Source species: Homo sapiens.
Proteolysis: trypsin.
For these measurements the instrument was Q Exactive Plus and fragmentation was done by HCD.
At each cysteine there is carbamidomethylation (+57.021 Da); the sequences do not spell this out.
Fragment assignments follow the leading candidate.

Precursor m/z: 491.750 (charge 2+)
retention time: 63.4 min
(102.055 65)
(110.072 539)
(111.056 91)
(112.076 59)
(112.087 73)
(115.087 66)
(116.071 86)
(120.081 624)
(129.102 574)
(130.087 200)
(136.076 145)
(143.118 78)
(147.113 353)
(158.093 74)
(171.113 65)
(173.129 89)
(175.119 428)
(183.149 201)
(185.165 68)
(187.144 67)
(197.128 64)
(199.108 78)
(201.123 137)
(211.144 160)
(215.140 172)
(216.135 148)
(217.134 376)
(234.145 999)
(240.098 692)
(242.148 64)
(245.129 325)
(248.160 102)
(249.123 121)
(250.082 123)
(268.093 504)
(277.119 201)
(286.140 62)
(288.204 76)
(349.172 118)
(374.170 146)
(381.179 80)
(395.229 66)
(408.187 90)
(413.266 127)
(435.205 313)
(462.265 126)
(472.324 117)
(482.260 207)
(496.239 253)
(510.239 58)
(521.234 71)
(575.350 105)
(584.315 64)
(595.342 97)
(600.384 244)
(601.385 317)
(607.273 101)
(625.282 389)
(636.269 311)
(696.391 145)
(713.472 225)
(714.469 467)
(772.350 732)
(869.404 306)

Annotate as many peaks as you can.
y1 +K = 147.113 | y2 +S = 234.145 | y3 +D = 349.172 | y4 +F = 496.239 | y5 +E = 625.282 | y6 +F = 772.350 | y7 +P = 869.404 | y7++ = 435.205 | b2 +LP = 211.144 | y1-H2O = 129.102 | y1-NH3 = 130.087 | y2-H2O = 216.135 | y5-H2O = 607.273 | a2 = 183.149 | int. PFE = 374.170 | int. PFEFD = 636.269 | imm. E = 102.055 | imm. F = 120.081

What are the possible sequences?
LPFEFDSK
Certainty: very high, 99%
Apparently also in the isolation window: DGLTISFTK [z=2] - y2 = 248.160 | b3 = 286.140 | y3 = 395.229 | y4 = 482.260 | y5 = 595.342 | y6 = 696.391